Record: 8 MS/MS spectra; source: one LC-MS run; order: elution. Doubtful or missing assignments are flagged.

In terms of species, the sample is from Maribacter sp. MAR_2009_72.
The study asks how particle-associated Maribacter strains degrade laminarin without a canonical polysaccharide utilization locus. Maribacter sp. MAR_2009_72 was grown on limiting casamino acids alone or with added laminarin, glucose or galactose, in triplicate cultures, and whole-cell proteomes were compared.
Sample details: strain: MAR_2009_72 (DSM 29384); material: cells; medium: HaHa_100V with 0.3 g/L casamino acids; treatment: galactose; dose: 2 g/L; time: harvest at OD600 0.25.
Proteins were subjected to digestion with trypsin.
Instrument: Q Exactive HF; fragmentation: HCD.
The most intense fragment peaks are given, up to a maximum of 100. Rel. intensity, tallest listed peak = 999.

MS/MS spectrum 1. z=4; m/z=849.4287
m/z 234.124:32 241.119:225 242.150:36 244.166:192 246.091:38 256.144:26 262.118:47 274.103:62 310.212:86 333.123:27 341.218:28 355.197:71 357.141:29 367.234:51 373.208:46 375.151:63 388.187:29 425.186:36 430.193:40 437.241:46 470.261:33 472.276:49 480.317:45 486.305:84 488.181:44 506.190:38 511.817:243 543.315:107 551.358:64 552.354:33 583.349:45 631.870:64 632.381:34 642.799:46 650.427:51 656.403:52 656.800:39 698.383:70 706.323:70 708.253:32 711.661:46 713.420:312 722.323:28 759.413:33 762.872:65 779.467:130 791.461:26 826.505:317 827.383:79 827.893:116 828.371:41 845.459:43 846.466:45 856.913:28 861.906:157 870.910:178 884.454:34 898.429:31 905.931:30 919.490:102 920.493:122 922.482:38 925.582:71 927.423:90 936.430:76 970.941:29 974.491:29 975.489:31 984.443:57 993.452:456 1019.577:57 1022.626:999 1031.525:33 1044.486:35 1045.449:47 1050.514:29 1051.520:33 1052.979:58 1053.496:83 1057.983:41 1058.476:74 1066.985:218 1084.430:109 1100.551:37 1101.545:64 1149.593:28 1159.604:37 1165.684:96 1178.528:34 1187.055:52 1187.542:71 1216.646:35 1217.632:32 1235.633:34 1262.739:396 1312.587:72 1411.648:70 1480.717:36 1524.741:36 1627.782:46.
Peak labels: none
Likeliest peptide: unassigned

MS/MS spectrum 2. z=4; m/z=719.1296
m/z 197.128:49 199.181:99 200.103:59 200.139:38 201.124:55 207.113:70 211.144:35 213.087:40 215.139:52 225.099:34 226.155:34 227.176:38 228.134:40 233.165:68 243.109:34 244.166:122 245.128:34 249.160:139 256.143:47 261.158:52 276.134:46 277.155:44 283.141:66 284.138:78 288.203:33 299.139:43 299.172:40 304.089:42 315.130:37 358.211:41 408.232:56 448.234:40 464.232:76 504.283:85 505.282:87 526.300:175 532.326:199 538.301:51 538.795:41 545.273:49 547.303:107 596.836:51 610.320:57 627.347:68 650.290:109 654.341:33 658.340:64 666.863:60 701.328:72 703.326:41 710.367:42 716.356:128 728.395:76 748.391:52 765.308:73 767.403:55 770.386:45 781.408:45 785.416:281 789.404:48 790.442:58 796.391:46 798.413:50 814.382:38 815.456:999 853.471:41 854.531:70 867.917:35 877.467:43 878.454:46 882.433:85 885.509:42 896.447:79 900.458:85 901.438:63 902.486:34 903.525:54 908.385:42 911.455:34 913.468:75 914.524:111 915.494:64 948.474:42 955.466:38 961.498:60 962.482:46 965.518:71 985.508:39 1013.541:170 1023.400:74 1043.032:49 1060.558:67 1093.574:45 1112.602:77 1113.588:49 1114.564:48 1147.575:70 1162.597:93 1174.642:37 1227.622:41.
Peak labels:
244.17 → y2
358.21 → y3
526.30 → y5
627.35 → y6
728.40 → y7
785.42 → y8
913.47 → y9
1060.56 → y10
1147.58 → y11
877.47 → y25+++
915.49 → y26+++
243.11 → b2
781.41 → b7
547.30 → b10++
596.84 → b11++
226.16 → y2-H2O
610.32 → y6-NH3
767.40 → y8-H2O
896.45 → y9-NH3
448.23 → y9-H2O++
225.10 → b2-H2O
538.30 → b10-H2O++
538.80 → b10-NH3++
1174.64 → b11-H2O
666.86 → b13-H2O++
748.39 → b14-H2O++
798.41 → b15-NH3++
283.14 → int PAN
299.17 → int AQV
Likeliest peptide: QNLKPAEIAQVASYVISFQGTTPANPK selected as M+1 - toss-up; or QNLKPAEIAQVASYVLSFQGTTPANPK selected as M+1 - toss-up

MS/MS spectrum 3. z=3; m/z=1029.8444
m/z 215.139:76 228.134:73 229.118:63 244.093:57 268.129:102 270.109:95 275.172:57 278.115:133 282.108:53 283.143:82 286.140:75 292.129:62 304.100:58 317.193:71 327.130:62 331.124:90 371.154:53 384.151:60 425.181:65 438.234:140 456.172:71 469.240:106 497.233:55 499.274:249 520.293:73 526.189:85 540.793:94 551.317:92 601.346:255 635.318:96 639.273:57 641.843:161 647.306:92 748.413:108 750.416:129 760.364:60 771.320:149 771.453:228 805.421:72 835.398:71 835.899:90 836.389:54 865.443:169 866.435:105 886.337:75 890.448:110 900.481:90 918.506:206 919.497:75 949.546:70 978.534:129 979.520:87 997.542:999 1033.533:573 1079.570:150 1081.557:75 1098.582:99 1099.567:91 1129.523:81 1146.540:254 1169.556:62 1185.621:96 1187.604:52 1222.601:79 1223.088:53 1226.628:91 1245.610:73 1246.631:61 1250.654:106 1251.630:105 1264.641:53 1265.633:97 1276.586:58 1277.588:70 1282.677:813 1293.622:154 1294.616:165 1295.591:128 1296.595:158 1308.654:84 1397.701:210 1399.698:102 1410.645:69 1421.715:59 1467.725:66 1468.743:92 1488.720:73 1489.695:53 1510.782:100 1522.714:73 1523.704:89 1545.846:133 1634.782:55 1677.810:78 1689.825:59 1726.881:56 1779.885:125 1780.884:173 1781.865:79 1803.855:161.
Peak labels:
317.19 → y3
601.35 → y6
771.45 → y8
900.48 → y9
997.54 → y10
499.27 → y10++
1098.58 → y11
1185.62 → y12
1282.68 → y13
641.84 → y13++
1397.70 → y14
1510.78 → y15
1726.88 → y17
1169.56 → y23++
520.29 → b4
635.32 → b5
748.41 → b6
805.42 → b7
918.51 → b8
1033.53 → b9
1245.61 → b11
1488.72 → b13
1803.86 → b16
979.52 → y10-H2O
1081.56 → y11-NH3
540.79 → y11-H2O++
1264.64 → y13-H2O
1265.63 → y13-NH3
835.90 → b15-H2O++
836.39 → b15-NH3++
228.13 → int NL
229.12 → int IN[Deamidated]
244.09 → int NE
286.14 → int N[Deamidated]LG
327.13 → int PDN
331.12 → int NES
456.17 → int PDNE
Likeliest peptide: KFMIN[Deamidated]LGLDPDNESLDPSTPEGIGNLAAR selected as M+2 - very likely
Bonds covered: 19 of 28

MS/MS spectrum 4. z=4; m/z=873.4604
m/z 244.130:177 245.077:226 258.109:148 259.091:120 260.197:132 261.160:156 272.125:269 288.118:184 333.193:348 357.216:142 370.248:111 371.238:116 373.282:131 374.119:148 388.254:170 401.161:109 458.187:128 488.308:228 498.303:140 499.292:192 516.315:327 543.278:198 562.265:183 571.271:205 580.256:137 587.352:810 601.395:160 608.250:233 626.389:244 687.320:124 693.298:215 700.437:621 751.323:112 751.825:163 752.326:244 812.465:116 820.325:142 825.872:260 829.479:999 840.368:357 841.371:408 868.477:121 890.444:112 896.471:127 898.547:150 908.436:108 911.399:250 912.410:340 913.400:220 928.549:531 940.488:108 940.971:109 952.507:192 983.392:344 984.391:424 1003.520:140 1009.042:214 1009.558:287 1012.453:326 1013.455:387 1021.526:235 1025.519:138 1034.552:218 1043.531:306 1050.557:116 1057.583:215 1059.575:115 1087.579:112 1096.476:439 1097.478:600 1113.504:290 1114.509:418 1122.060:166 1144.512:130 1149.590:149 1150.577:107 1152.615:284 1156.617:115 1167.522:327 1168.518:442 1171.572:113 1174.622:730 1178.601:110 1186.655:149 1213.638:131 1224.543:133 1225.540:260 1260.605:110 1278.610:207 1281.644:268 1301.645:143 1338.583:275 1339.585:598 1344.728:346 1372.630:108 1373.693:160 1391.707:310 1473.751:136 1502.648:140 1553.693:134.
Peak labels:
260.20 → y2
388.25 → y3
516.32 → y4
587.35 → y5
700.44 → y6
829.48 → y7
928.55 → y8
1057.58 → y9
1186.66 → y10
1301.65 → y11
1473.75 → y13
1034.55 → y27+++
908.44 → b8
1021.53 → b9
1149.59 → b10
1278.61 → b11
1391.71 → b12
952.51 → b17++
1009.04 → b18++
1059.58 → b19++
1152.62 → b21++
1281.64 → b23++
370.25 → y3-H2O
498.30 → y4-H2O
499.29 → y4-NH3
812.47 → y7-NH3
1003.52 → b9-H2O
1260.61 → b11-H2O
1373.69 → b12-H2O
1050.56 → b19-H2O++
288.12 → int TAD
357.22 → int LDK
374.12 → int DEE
Likeliest peptide: ETASLDKYLQEIGKVDLITADEEVELAQQIK selected as M+1 - near certain
Bonds covered: 19 of 30

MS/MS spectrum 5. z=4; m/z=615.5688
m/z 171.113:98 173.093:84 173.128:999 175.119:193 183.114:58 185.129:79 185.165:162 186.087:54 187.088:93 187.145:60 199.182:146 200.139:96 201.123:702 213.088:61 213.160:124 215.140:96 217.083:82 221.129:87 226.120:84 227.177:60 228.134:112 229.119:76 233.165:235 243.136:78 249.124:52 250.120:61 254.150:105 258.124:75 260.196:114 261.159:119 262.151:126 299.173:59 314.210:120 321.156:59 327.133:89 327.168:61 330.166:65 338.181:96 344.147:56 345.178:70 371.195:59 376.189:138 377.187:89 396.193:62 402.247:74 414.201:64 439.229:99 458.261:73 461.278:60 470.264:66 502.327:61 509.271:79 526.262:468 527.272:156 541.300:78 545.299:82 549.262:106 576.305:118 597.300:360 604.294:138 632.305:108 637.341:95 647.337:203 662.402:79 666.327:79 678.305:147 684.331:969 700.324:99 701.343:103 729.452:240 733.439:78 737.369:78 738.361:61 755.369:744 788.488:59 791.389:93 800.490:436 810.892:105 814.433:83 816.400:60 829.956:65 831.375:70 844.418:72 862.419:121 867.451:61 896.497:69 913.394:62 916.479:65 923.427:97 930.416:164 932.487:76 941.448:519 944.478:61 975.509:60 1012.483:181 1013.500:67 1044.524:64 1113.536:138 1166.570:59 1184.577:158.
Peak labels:
175.12 → y1
338.18 → y2
439.23 → y3
526.26 → y4
597.30 → y5
684.33 → y6
755.37 → y7
941.45 → y8
1012.48 → y9
1113.54 → y10
1184.58 → y11
201.12 → b2
314.21 → b3
545.30 → b6
321.16 → y2-NH3
666.33 → y6-H2O
923.43 → y8-H2O
1166.57 → y11-H2O
183.11 → b2-H2O
470.26 → b5-H2O
1044.52 → b11-H2O
173.13 → a2
171.11 → int GL
173.09 → int AT
185.17 → int LV-CO
199.18 → int IL-CO
213.16 → int LV
215.14 → int EL-CO
217.08 → int SE
227.18 → int IL
243.14 → int EL
258.12 → int AW
330.17 → int SEL
345.18 → int LSSG
Likeliest peptide: SILSSGLSTSELVATAWASASTYR selected as M+1 - near certain
Bonds covered: 14 of 23

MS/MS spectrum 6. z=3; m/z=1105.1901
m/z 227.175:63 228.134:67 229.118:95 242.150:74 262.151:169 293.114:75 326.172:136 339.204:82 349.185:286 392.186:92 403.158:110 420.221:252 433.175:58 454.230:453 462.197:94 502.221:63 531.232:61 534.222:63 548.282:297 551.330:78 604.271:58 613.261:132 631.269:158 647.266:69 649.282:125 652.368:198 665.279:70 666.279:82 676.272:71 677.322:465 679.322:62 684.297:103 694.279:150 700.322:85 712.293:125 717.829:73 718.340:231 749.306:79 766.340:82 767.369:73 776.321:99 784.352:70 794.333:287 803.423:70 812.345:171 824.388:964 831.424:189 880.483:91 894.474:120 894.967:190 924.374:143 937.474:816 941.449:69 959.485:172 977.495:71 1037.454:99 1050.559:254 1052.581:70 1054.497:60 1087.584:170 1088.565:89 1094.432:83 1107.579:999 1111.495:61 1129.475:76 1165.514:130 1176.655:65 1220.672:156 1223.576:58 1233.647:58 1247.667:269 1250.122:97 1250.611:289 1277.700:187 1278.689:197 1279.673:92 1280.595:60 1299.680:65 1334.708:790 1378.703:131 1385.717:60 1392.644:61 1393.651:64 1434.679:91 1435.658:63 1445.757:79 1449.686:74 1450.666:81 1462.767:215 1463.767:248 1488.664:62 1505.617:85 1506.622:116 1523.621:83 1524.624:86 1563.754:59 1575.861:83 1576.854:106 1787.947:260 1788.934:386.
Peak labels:
262.15 → y2
349.19 → y3
420.22 → y4
548.28 → y5
677.32 → y6
824.39 → y7
937.47 → y8
1050.56 → y9
1107.58 → y10
1220.67 → y11
1277.70 → y12
1334.71 → y13
1462.77 → y14
1575.86 → y15
1787.95 → y17
894.47 → y17++
1250.12 → y24++
229.12 → b2
649.28 → b6
812.35 → b7
1129.48 → b10
1523.62 → b14
1445.76 → y14-NH3
631.27 → b6-H2O
794.33 → b7-H2O
1111.50 → b10-H2O
1505.62 → b14-H2O
784.35 → a7
227.18 → int LL
228.13 → int GGL
242.15 → int LQ
326.17 → int PDL
454.23 → int PDLQ
462.20 → int PGYGS
1463.77 → y14 isotope
1506.62 → b14-H2O isotope
1524.62 → b14 isotope
1576.85 → y15 isotope
Likeliest peptide: EVFDGTYPGYGSSYPDLQGGLGLLFEQASSR selected as M+3 - very likely; or EVFDGTYPGYGSSYPDLQ[Deamidated]GGLGLLFEQASSR selected as M+2 - long shot
Bonds covered: 19 of 30

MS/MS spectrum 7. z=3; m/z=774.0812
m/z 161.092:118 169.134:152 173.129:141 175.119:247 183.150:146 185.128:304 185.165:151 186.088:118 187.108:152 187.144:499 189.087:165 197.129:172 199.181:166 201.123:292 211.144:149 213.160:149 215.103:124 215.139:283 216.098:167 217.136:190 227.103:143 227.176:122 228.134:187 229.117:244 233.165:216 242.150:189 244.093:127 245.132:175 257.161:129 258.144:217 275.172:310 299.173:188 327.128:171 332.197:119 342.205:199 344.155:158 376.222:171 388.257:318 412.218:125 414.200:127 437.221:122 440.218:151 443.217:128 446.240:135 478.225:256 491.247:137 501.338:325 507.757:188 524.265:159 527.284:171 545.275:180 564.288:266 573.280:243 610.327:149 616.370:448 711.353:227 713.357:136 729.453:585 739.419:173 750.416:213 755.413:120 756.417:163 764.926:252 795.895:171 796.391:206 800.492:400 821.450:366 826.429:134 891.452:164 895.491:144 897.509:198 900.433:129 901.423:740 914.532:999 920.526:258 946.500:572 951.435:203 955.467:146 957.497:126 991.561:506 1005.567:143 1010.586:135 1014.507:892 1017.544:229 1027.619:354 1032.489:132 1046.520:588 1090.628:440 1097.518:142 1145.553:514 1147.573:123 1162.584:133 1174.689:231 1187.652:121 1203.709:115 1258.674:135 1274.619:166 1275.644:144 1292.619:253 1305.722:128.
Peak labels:
275.17 → y2
388.26 → y3
501.34 → y4
616.37 → y5
729.45 → y6
800.49 → y7
914.53 → y8
1027.62 → y9
1174.69 → y10
1305.72 → y11
189.09 → b2
901.42 → b9
1014.51 → b10
507.76 → b10++
1145.55 → b11
573.28 → b11++
1292.62 → b12
795.90 → b15++
257.16 → y2-H2O
258.14 → y2-NH3
897.51 → y8-NH3
1010.59 → y9-NH3
1274.62 → b12-H2O
957.50 → b18-H2O++
161.09 → a2
299.17 → int LNA
342.21 → int IDI
414.20 → int NAID
446.24 → int FLNA
796.39 → b15++ isotope
Likeliest peptide: STSDDKGPIIMFLNAIDILQK selected as M+1 - near certain
Bonds covered: 12 of 20

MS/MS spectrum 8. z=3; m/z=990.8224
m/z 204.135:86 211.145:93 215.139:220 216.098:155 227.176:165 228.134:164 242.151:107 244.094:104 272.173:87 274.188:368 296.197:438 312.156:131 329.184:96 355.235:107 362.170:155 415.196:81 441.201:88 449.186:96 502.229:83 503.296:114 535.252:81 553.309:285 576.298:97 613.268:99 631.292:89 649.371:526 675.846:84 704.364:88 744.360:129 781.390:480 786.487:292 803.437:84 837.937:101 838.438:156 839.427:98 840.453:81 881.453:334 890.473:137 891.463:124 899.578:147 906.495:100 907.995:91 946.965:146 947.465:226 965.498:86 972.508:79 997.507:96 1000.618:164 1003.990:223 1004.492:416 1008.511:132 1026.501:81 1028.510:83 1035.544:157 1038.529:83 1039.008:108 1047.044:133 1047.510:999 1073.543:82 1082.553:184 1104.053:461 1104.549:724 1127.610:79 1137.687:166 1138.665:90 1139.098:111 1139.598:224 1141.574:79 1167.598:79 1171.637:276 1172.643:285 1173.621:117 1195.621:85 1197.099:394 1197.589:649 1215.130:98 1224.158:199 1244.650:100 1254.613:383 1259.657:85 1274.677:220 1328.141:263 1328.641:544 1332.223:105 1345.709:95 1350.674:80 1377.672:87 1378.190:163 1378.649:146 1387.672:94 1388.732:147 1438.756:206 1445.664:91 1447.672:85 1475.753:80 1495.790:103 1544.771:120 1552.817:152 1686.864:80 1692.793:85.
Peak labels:
274.19 → y2
649.37 → y5
1008.51 → y8
1350.67 → y11
675.85 → y11++
781.39 → y13++
837.94 → y14++
881.45 → y15++
946.97 → y16++
1003.99 → y17++
1047.51 → y18++
1104.05 → y19++
1197.10 → y20++
1254.61 → y21++
1328.14 → y22++
1377.67 → y23++
215.14 → b2
576.30 → b5
1544.77 → y13-NH3
1039.01 → y18-NH3++
296.20 → b3-H2O
744.36 → b6-H2O
362.17 → int VFD
415.20 → int DWL
449.19 → int FDW
502.23 → int DWLS
838.44 → y14++ isotope
947.47 → y16++ isotope
1004.49 → y17++ isotope
1104.55 → y19++ isotope
1328.64 → y22++ isotope
Likeliest peptide: LTVFDWLSNMSLPNGERPFDFVEVR selected as M+2 - near certain
Bonds covered: 15 of 24